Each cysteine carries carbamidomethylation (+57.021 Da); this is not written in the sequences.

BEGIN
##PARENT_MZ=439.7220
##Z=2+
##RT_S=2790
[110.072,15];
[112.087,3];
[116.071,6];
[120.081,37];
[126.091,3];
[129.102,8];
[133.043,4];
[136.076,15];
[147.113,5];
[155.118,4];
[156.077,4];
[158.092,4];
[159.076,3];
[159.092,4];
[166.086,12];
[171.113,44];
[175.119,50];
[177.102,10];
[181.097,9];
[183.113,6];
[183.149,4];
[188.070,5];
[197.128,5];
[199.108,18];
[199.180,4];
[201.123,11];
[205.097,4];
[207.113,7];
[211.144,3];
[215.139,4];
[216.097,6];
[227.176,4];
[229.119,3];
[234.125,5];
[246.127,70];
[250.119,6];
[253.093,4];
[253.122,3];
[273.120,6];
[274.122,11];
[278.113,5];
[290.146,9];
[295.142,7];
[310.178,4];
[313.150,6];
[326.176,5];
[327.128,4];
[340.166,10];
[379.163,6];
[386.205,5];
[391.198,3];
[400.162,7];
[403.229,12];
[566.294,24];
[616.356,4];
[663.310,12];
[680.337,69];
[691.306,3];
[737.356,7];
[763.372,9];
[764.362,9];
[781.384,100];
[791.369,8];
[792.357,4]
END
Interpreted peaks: 175.12 y(1) +R, 290.15 y(2) +D, 403.23 y(3) +L, 566.29 y(4) +Y, 680.34 y(5) +N, 781.38 y(6) +T, 391.20 y(6)^2, 199.11 b(2) +PT, 313.15 b(3) +N, 158.09 y(1)-NH3, 273.12 y(2)-NH3, 386.21 y(3)-NH3, 663.31 y(5)-NH3, 763.37 y(6)-H2O, 764.36 y(6)-NH3, 181.10 b(2)-H2O, 295.14 b(3)-H2O, 171.11 a(2), 201.12 internal LD-CO, 216.10 internal TN, 229.12 internal LD, 250.12 internal NY-CO, 278.11 internal NY, 379.16 internal TNY, 112.09 Imm-R-NH3, 136.08 Imm-Y
Sequence: PTNYLDR, 0.99
Mods: none
Formula: C38H59N11O13
Matched intensity: 59%
Cleavages seen: 6 of 6
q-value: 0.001
Measured neutral mass: 877.429 Da
Order not shown by the fragments: none

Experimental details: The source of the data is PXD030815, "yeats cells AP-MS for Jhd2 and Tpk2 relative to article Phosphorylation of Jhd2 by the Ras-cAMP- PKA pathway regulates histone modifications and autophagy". The sample was prepared from Saccharomyces cerevisiae. Recorded for this sample: material: affinity-purified protein complexes from cell lysate; medium: YPD rich medium; time: grown to OD600 1.0; extract: anti-FLAG or IgG bead affinity purification, on-bead trypsin digest. Protein digestion was performed with trypsin. Instrument used: Q Exactive HF. Fragmentation used: HCD.